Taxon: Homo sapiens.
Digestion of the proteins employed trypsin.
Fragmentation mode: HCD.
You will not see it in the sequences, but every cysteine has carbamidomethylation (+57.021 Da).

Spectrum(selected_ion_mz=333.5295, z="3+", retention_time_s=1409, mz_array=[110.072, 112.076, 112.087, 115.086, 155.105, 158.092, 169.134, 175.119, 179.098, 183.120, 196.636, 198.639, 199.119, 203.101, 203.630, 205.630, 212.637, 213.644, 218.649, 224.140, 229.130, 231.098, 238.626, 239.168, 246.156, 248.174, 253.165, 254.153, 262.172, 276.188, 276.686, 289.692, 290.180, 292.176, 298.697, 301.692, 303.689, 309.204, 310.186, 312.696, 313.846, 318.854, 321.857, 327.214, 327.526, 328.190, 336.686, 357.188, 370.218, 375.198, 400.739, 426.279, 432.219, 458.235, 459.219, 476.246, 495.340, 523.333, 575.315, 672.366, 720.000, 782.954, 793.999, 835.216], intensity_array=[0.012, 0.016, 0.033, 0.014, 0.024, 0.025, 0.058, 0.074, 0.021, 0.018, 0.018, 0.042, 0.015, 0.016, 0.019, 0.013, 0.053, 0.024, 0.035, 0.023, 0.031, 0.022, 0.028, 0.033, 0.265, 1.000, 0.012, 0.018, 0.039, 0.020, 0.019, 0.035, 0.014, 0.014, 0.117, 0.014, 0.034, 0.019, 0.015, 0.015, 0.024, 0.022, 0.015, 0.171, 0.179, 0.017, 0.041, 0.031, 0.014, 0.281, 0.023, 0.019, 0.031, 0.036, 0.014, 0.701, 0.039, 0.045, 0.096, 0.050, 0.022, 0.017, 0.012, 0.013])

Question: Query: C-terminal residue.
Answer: R = arginine.

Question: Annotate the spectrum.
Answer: 175.12 y1 +R; 246.16 y2 +A; 375.20 y3 +E; 476.25 y4 +T; 238.63 y4 2+; 575.32 y5 +V; 672.37 y6 +P; 336.69 y6 2+; 400.74 y7 2+ +K; 199.12 b1 +[Acetyl]-R; 327.21 b2 +K; 212.64 b3 2+ +P; 523.33 b4 +V; 262.17 b4 2+; 312.70 b5 2+ +T; 158.09 y1-NH3; 229.13 y2-NH3; 357.19 y3-H2O; 179.10 y3-H2O 2+; 458.24 y4-H2O; 459.22 y4-NH3; 309.20 b2-H2O; 310.19 b2-NH3; 155.11 b2-H2O 2+; 203.63 b3-H2O 2+; 253.17 b4-H2O 2+; 303.69 b5-H2O 2+; 495.34 a4; 327.53 precursor-H2O 3+; 203.10 internal-TE-CO; 231.10 internal-TE; 112.09 imm R-NH3

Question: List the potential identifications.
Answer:
1) [Acetyl]-RKPVTEAR (99%)